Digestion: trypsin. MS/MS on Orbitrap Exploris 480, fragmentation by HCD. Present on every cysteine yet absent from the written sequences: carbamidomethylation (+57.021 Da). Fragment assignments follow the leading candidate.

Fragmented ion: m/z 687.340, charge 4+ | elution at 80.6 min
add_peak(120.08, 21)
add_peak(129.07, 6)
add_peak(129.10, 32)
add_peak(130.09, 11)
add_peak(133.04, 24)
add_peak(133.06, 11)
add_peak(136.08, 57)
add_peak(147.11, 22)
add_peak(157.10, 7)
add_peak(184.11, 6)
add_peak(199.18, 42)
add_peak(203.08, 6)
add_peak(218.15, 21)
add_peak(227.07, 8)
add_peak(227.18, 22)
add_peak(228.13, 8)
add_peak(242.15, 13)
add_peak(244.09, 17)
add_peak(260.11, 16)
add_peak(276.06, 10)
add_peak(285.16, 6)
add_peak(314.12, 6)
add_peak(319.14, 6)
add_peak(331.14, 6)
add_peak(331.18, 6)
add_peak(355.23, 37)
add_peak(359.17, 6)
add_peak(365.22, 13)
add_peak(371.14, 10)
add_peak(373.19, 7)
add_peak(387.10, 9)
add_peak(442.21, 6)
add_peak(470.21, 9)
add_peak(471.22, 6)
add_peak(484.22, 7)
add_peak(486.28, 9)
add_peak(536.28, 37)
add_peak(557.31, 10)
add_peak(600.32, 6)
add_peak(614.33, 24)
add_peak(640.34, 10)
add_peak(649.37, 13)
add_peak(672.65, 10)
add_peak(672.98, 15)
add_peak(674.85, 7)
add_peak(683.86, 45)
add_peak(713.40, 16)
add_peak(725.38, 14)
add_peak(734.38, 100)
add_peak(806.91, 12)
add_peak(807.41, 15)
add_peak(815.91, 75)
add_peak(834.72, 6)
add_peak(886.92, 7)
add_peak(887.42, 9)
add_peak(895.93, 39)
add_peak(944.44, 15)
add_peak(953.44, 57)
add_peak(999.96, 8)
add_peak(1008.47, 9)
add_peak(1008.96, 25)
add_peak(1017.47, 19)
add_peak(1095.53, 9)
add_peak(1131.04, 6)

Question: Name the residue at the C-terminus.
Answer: K, lysine.

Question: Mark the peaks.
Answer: immonium F at 120.08 | internal AG at 129.07 | y1-H2O at 129.10 | y1-NH3 at 130.09 | immonium C(cam) at 133.04 | immonium Y at 136.08 | y1 at 147.11 | internal GV at 157.10 | a2 at 199.18 | internal MA at 203.08 | y2 at 218.15 | b2 at 227.18 | internal VQ at 228.13 | internal LQ at 242.15 | internal QD at 244.09 | internal QM at 260.11 | internal DC at 276.06 | internal GVQ at 285.16 | internal GNF at 319.14 | internal QMA at 331.14 | b3 at 355.23 | internal MAGV at 359.17 | y3 at 365.22 | internal LQM at 373.19 | b4 at 486.28 | y5 at 536.28 | b5 at 557.31 | b6 at 614.33 | y13²⁺ at 640.34 | y6 at 649.37 | y14-H2O²⁺ at 674.85 | y14²⁺ at 683.86 | b7 at 713.40 | y15-H2O²⁺ at 725.38 | y15²⁺ at 734.38 | y16-H2O²⁺ at 806.91 | y16-H2O²⁺ 13C at 807.41 | y16²⁺ at 815.91 | y17-H2O²⁺ at 886.92 | y17-NH3²⁺ at 887.42 | y17²⁺ at 895.93 | y18-H2O²⁺ at 944.44 | y18²⁺ at 953.44 | y19-H2O²⁺ at 1008.47 | y19-NH3²⁺ at 1008.96 | y19²⁺ at 1017.47 | y22²⁺ at 1131.04

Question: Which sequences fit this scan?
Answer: LLQMAGVQDCYTSARGSTGTLGNFAK - 99%

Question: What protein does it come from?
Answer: Small ribosomal subunit protein uS5 (LOC113507345, A0A7E5WYR8), residues 203 to 228.

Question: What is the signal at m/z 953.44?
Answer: Ion y18²⁺ is the peak at m/z 953.44: the last 18 residues (DCYTSARGSTGTLGNFAK), charge 2+.

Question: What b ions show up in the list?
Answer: b2, b3, b4, b5, b6 and b7.

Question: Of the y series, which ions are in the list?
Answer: y1, y2, y3, y5, y6, y13, y14, y15, y16, y17, y18, y19 and y22.